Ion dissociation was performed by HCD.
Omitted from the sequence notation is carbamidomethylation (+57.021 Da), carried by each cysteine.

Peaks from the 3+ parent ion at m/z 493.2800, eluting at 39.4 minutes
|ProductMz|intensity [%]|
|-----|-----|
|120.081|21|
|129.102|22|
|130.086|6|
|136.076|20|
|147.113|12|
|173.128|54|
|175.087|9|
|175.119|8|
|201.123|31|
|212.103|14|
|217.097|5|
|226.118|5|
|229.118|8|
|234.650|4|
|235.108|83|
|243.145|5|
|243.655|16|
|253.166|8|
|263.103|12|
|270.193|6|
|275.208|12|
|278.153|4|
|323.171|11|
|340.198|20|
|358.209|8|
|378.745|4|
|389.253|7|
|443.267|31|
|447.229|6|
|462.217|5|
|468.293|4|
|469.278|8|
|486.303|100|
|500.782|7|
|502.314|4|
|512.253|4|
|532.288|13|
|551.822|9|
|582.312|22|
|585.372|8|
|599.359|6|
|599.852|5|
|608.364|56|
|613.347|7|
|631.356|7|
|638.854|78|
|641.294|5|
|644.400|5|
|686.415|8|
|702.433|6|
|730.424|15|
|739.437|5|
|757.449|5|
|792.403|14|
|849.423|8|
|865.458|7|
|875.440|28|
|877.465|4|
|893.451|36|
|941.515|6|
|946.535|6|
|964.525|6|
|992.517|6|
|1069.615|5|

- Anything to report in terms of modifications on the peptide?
  Nope.

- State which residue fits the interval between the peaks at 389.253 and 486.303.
  The spacing of 97.050 matches proline (P), whose residue mass is 97.053.

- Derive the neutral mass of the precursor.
  With 1.00728 as the proton mass, (m/z − 1.00728) × 3 = 1476.818 Da.

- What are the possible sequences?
  DFLRPYTVPNKK
Reliability: 90%

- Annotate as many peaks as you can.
  y1 +K at 147.113; y2 +K at 275.208; y3 +N at 389.253; y4 +P at 486.303; y4²⁺ at 243.655; y5 +V at 585.372; y6 +T at 686.415; y8 +PY at 946.535; y9²⁺ +R at 551.822; y10²⁺ +L at 608.364; b2 +DF at 263.103; b4 +LR at 532.288; b6 +PY at 792.403; b7 +T at 893.451; b7²⁺ at 447.229; b8 +V at 992.517; y1-H2O at 129.102; y1-NH3 at 130.086; y4-H2O at 468.293; y4-NH3 at 469.278; y10-H2O²⁺ at 599.359; y10-NH3²⁺ at 599.852; b7-H2O at 875.440; a2 at 235.108; a7 at 865.458; a8 at 964.525; internal-TV-CO at 173.128; internal-TV at 201.123; internal-PN at 212.103; internal-NK at 243.145; internal-LR at 270.193; internal-PNK at 340.198; immonium F at 120.081; immonium Y at 136.076

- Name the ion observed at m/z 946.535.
  The peak at m/z 946.535 belongs to y8, i.e. the last 8 residues (PYTVPNKK), charge 1+.

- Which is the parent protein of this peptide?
  Proteasome subunit beta type-7 (PSMB7, Q99436), residues 227 to 238.

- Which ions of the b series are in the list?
  b2, b4, b6, b7 and b8.